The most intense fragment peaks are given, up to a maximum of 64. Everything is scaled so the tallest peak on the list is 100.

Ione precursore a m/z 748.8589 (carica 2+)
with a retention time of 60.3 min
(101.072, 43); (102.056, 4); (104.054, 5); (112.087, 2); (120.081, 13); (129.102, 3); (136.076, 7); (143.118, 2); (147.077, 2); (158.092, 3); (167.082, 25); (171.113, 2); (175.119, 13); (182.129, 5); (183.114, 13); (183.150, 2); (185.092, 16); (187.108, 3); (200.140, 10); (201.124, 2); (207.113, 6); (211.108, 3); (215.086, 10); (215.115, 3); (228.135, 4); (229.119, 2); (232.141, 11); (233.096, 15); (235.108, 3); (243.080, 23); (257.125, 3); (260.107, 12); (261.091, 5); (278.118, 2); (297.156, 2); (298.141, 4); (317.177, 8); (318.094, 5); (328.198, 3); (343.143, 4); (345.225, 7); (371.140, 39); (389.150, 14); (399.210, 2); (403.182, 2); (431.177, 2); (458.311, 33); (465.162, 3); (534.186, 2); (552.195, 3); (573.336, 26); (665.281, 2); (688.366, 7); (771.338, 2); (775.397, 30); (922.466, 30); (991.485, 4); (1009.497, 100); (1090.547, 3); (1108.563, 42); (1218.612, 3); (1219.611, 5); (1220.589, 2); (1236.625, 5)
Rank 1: EMQVSFSDDLLGR
Probability correct: 0.99
Molecular formula: C63H101N17O23S
Explained intensity: 81%
Cleavages seen: 11 of 12
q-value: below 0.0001
Peak assignments:
y9	1009.497
imm. Q	101.072
y10	1108.563
b3-H2O	371.140
y4	458.311
y7	775.397
y8	922.466
y5	573.336
b2-H2O	243.080
a2	233.096
b3	389.150
imm. F	120.081
y1	175.119
int. MQ	260.107
y2	232.141
int. QV-CO	200.140
y3	345.225
y6	688.366
int. SF-CO	207.113
b2	261.091
imm. M	104.054
y11	1236.625
int. SDD	318.094
a1	102.056
y9-H2O	991.485
int. QV	228.135
int. SF	235.108
y2-NH3	215.115
y1-NH3	158.092
y3-NH3	328.198
int. VS	187.108
y11-H2O	1218.612
int. FSDD	465.162
y10-H2O	1090.547
int. SDDL	431.177
int. DL	229.119
int. DL-CO	201.124
int. LG	171.113
int. LG-CO	143.118
imm. R-NH3	112.087

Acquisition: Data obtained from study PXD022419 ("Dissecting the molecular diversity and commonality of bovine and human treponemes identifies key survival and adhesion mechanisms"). Sample conditions: material: cell pellet. enzyme=trypsin. The instrument used was Q Exactive.